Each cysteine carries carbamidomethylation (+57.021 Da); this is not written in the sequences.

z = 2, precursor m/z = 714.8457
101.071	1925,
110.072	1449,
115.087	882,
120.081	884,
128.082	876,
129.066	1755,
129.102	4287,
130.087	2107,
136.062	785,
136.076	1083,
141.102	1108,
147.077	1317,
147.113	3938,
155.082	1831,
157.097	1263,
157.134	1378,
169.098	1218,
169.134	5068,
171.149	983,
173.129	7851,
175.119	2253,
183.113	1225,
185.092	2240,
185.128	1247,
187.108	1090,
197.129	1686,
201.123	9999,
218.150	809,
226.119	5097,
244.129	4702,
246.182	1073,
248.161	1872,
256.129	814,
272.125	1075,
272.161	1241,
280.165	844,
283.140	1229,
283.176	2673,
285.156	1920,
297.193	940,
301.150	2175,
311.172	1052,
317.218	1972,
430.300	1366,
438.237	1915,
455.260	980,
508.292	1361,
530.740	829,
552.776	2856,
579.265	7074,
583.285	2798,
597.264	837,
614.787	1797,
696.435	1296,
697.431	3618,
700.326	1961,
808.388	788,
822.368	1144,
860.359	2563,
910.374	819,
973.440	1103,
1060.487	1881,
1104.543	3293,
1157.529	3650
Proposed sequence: SLAPSICGHEETK
Confidence: 99%
Not ruled out: none close
Modifications: only the fixed ones; Chemical formula: C59H97N17O22S; Error: +3.8 ppm; Explained intensity: 41%; Bonds covered: 8 of 12; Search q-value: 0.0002; Organism: Caenorhabditis elegans; Precursor neutral mass: 1427.677 Da; Order not fixed by the main ion series: S1-L2, G8-E11
Labelled peaks: {"201.123": "b2", "173.129": "a2", "579.265": "y10²⁺", "129.102": "y1-H2O", "147.113": "y1", "1157.529": "y10", "860.359": "y7", "130.087": "y1-NH3", "700.326": "y6", "438.237": "b5-H2O", "248.161": "y2", "614.787": "y11²⁺", "110.072": "Imm-H", "272.161": "b3", "183.113": "b2-H2O", "973.440": "y8", "530.740": "y9²⁺", "256.129": "int APS"}

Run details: Species listed for the study: Caenorhabditis elegans and Homo sapiens. Protease for the digest: trypsin. Mass spectrometer: Q Exactive HF. Fragmentation method: HCD.